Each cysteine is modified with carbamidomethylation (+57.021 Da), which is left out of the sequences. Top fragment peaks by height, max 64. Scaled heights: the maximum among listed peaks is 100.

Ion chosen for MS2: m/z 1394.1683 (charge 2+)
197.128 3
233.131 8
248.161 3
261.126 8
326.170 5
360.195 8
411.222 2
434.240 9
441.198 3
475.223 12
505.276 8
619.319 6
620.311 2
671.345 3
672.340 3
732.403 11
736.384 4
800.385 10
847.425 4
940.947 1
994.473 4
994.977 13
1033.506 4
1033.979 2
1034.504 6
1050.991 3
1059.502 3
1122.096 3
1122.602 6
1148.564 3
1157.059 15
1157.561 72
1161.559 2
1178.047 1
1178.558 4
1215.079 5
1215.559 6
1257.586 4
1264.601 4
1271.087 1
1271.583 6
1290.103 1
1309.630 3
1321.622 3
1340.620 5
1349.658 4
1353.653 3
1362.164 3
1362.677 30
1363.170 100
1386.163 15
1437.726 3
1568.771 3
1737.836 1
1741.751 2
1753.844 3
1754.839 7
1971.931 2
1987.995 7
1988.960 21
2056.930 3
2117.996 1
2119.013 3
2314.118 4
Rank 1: M[Oxidation]IVDPVEPHGEMKFQWDLNAWTK (99%)
Theoretical neutral mass: 2786.3196 Da
Mass error: +0.9 ppm
Intensity explained: 30%
From protein: Transcription intermediary factor 1-beta (TRIM28, Q13263)
Residues: 378-400
Observed mass: 2786.322 Da
Interpreted peaks:
197.128 3 b2-CH4SO
233.131 8 a2
248.161 3 y2
261.126 8 b2
326.170 5 PVE internal
360.195 8 b3
411.222 2 b4-CH4SO
434.240 9 y3
441.198 3 DPVE internal
475.223 12 b4
505.276 8 y4
619.319 6 y5
620.311 2 unknown
671.345 3 b6
672.340 3 unknown
732.403 11 y6
736.384 4 b7-CH4SO
800.385 10 b7
847.425 4 y7
940.947 1 unknown
994.473 4 y16^2
994.977 13 unknown
1033.506 4 y8
1033.979 2 unknown
1034.504 6 b9
1050.991 3 unknown
1059.502 3 unknown
1122.096 3 unknown
1122.602 6 unknown
1148.564 3 unknown
1157.059 15 y19^2
1157.561 72 unknown
1161.559 2 y9
1178.047 1 unknown
1178.558 4 unknown
1215.079 5 unknown
1215.559 6 unknown
1257.586 4 unknown
1264.601 4 unknown
1271.087 1 unknown
1271.583 6 unknown
1290.103 1 unknown
1309.630 3 unknown
1321.622 3 unknown
1340.620 5 unknown
1349.658 4 unknown
1353.653 3 unknown
1362.164 3 parent-CH4SO^2
1362.677 30 unknown
1363.170 100 unknown
1386.163 15 unknown
1437.726 3 unknown
1568.771 3 unknown
1737.836 1 unknown
1741.751 2 unknown
1753.844 3 y14
1754.839 7 b15
1971.931 2 unknown
1987.995 7 unknown
1988.960 21 unknown
2056.930 3 unknown
2117.996 1 unknown
2119.013 3 unknown
2314.118 4 unknown

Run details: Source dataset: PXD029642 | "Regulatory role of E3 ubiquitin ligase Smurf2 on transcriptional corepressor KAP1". The analysed material came from Homo sapiens. Sample details: strain: HEK293T; material: cells; genotype: FLAG-KAP1 overexpression. Protease for the digest: trypsin. Acquisition: HCD on Q Exactive.